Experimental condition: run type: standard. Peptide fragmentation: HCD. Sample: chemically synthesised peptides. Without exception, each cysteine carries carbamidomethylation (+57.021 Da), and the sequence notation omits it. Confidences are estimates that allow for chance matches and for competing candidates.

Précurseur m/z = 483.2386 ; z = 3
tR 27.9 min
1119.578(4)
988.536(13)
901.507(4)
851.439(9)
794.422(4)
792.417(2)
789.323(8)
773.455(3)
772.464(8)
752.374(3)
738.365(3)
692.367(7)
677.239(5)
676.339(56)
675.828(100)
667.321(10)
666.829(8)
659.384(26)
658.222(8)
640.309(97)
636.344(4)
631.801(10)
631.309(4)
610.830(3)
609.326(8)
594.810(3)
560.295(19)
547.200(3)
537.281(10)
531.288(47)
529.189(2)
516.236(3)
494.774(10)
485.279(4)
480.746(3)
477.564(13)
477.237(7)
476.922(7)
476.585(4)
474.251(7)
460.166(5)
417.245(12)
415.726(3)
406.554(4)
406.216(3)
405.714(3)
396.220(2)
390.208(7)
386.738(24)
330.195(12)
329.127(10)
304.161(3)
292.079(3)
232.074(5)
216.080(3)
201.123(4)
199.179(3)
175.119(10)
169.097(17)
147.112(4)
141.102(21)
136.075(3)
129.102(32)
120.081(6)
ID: PACMSEIKNLER (prob. 0.99)
Modified residues: only the fixed ones
Molecular formula: C59H102N18O20S2
Calculated mass: 1446.6959 Da
Precursor error: -1.3 ppm
Share of listed intensity explained: 69%
Cleavages seen: 11 of 11
Order taken from the database: none
Fragment assignments:
a2	141.102
b2	169.097
y1	175.119
internal-AC	232.074
internal-CM	292.079
y2	304.161
b3	329.127
y5(2+)	330.195
y6(2+)	386.738
y3	417.245
b4	460.166
p-H2O(3+)	477.237
p-NH3(3+)	477.564
y8(2+)	494.774
b9(2+)	516.236
b5-H2O	529.189
y4	531.288
b5	547.200
y9(2+)	560.295
y10-H2O(2+)	631.309
y10-NH3(2+)	631.801
y10(2+)	640.309
y5	659.384
y11-H2O(2+)	666.829
y11-NH3(2+)	667.321
y11(2+)	675.828
y6	772.464
b7	789.323
y7	901.507
y8	988.536
y9	1119.578